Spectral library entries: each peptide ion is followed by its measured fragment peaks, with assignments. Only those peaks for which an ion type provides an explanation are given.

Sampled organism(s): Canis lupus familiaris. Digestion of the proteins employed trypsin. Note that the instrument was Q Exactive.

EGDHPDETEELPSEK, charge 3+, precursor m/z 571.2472
129.102	40	y1-H2O
130.086	13	y1-NH3
147.113	15	y1
167.081	8	int. PS-H2O
185.091	11	int. PS
213.086	9	int. PD
217.081	7	int. SE
230.623	12	y4^2
231.096	6	int. ET
253.092	17	int. DH
258.143	13	y2-H2O
276.155	10	y2
296.124	13	int. PSE-H2O
314.134	12	int. PSE
342.129	6	int. PDE
363.186	23	y3
411.160	6	a4
421.145	26	b4-H2O
439.156	8	b4
442.229	12	y4-H2O
460.238	100	y4
555.313	6	y5-H2O
573.322	22	y5
633.224	33	b6-H2O
684.358	8	y6-H2O
702.366	20	y6
762.269	26	b7-H2O
780.279	8	b7
831.409	11	y7
881.326	7	b8
932.454	12	y8
992.358	13	b9-H2O
1010.370	8	b9
1121.396	17	b10-H2O
1139.415	10	b10
How sure: very high

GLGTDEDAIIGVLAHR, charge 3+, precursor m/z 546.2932
143.118	63	a2
171.112	16	b2
175.118	23	y1
360.104	11	int. DED
383.216	19	y3
431.138	11	int. DEDA
496.298	24	y4
595.370	12	y5
652.386	100	y6
741.310	7	b8-H2O
765.472	68	y7
878.557	17	y8
949.595	10	y9
1064.618	11	y10
How sure: very high

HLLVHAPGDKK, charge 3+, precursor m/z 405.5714
86.096	13	imm. L/I
88.039	3	imm. D
110.071	100	imm. H
129.102	31	y1-H2O
130.086	10	y1-NH3
147.112	11	y1
223.154	6	a2
226.118	5	int. APG
244.128	4	int. DK
251.149	12	b2
263.652	3	y5-H2O^2
270.108	12	int. PGD
272.657	4	y5^2
275.207	9	y2
300.683	24	b5^2
346.222	6	b3-H2O
364.233	10	b3
398.202	8	int. PGDK
461.751	3	b9-H2O^2
463.300	24	b4
526.295	3	y5-H2O
544.307	17	y5
600.358	3	b5
615.348	5	y6
How sure: very high